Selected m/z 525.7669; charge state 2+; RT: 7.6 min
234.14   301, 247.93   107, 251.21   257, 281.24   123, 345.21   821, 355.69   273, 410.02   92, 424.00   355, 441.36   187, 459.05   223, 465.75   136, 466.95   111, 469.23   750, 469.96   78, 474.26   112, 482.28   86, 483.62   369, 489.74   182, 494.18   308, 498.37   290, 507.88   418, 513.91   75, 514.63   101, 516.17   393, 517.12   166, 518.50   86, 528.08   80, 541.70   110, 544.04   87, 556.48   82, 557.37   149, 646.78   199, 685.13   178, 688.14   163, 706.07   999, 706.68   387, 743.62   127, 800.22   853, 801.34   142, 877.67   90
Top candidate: IHDQPDPTK
ID confidence: secure
Elemental formula: C45H71N13O16
Share of listed intensity explained: 47%
Species: Trichococcus patagoniensis
Observed mass: 1049.519 Da
Matched peaks:
234.14   301 [?], 247.93   107 [y2 or b4 2+], 251.21   257 [b2], 281.24   123 [?], 345.21   821 [y3], 355.69   273 [?], 410.02   92 [?], 424.00   355 [?], 441.36   187 [?], 459.05   223 [?], 465.75   136 [?], 466.95   111 [?], 469.23   750 [y8 2+], 469.96   78 [?], 474.26   112 [?], 482.28   86 [?], 483.62   369 [?], 489.74   182 [?], 494.18   308 [b4], 498.37   290 [?], 507.88   418 [?], 513.91   75 [?], 514.63   101 [?], 516.17   393 [?], 517.12   166 [?], 518.50   86 [?], 528.08   80 [?], 541.70   110 [?], 544.04   87 [?], 556.48   82 [?], 557.37   149 [y5], 646.78   199 [?], 685.13   178 [y6], 688.14   163 [b6-H2O], 706.07   999 [b6], 706.68   387 [?], 743.62   127 [?], 800.22   853 [y7], 801.34   142 [y7 13C], 877.67   90 [?]

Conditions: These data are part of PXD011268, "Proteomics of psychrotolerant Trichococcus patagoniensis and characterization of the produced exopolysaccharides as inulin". This one is from Trichococcus patagoniensis. Sample details: strain: DSM 18806T; material: cells; treatment: growth at 0 °C; extract: French press lysate, in-gel tryptic digest; fraction: gel slice a. Enzymatic digestion was performed using trypsin. Instrument: LTQ Orbitrap (fragmentation by CID). Fragment tolerance: 0.5 m/z.